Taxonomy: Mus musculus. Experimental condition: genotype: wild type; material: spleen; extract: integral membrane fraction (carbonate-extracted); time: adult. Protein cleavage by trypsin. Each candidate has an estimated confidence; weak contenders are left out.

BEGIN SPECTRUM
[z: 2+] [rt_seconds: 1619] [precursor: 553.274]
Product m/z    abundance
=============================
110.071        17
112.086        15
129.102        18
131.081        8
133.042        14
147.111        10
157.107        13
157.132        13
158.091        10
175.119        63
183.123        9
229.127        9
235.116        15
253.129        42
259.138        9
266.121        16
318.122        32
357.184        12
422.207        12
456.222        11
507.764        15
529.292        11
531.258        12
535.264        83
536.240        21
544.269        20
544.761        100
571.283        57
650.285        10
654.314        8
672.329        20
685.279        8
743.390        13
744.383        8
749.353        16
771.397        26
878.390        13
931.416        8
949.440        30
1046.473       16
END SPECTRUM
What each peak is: imm R-NH3 (112.086), imm C(cam) (133.042), y1-H2O (157.107), y1-NH3 (158.091), y1 (175.119), y2-NH3 (318.122), b3 (357.184), y4 (535.264), precursor-H2O²⁺ (544.269), precursor-NH3²⁺ (544.761), b5 (571.283), y5 (650.285), b6-H2O (654.314), b6 (672.329), y6 (749.353), b7 (771.397), y7 (878.390), b8 (931.416), y8 (949.440)
Call: RAEVDTVC(cam)R (99%)
Modifications: carbamidomethylation on C8
Chemical formula: C43H76N16O16S
Calculated mass: 1104.5346 Da
Share of listed intensity explained: 65%
Bond coverage: 8 of 8
Measured neutral mass: 1104.533 Da
Order not shown by the fragments: none